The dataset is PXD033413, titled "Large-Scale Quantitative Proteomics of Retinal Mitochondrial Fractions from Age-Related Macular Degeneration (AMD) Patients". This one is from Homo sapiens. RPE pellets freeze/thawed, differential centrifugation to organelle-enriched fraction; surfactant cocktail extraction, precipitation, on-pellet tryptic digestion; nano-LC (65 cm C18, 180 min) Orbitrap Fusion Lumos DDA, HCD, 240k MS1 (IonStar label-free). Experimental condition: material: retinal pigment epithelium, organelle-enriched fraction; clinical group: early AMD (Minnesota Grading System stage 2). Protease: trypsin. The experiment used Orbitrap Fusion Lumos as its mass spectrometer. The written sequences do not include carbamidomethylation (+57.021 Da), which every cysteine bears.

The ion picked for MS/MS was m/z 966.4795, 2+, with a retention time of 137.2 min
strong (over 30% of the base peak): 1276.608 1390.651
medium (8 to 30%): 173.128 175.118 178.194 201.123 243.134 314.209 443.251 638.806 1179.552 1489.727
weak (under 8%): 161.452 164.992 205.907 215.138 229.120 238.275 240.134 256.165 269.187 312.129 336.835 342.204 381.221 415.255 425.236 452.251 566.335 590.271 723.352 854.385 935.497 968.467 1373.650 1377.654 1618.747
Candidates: {"SLLEVNPPDLMSCLTSR": 0.99}
Mods: only the fixed ones
Formula: C81H138N22O28S2
Theoretical neutral mass: 1930.9492 Da
Share of listed intensity explained: 76%
Protein: Unconventional myosin-VIIa (MYO7A, Q13402)
Location: 357-373
Protein's organism: Homo sapiens
Measured neutral mass: 1930.944 Da
Specificity: one end was not made by the enzyme
Identified fragments:
- 173.128: a2
- 175.118: y1
- 201.123: b2
- 215.138: internal LT
- 229.120: internal EV
- 243.134: internal LE
- 314.209: b3
- 342.204: internal LEV
- 415.255: a4
- 425.236: b4-H2O
- 443.251: b4
- 590.271: y10++
- 638.806: y11++
- 723.352: y6
- 854.385: y7
- 1179.552: y10
- 1276.608: y11
- 1390.651: y12
- 1489.727: y13
- 1618.747: y14